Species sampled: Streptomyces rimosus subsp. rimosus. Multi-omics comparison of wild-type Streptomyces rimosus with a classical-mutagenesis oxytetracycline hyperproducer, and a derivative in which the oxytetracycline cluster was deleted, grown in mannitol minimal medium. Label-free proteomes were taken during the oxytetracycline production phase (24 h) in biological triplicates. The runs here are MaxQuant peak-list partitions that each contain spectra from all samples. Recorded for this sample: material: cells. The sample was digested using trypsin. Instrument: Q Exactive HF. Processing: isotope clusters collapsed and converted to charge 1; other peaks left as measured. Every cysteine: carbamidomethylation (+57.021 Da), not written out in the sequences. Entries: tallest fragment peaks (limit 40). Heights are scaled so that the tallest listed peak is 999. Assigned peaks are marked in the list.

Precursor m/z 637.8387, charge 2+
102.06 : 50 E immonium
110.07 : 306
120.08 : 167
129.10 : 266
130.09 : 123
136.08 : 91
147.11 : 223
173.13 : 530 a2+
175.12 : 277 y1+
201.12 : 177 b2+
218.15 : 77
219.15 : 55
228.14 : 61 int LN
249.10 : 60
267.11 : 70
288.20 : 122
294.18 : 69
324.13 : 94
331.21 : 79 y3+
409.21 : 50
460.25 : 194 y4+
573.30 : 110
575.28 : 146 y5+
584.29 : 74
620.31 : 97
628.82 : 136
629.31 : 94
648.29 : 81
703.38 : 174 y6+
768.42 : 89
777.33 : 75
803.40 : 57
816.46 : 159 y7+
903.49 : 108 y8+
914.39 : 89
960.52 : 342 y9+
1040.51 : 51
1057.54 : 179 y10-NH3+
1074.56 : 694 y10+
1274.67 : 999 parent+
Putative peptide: SLNGSLKDEGVR
Estimated confidence: high
Formula: C52H91N17O20; Mass error: +0.2 ppm; Explained intensity: 60%; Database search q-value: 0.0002; Protein match: Glutathione-regulated potassium-efflux system ancillary protein KefF (kefF, A0ABY3Z1J0); Position in protein: 14-25; Taxon: Streptomyces rimosus; Precursor neutral mass: 1273.663 Da; Residues whose order the peaks leave open: S1-L2, G10-V11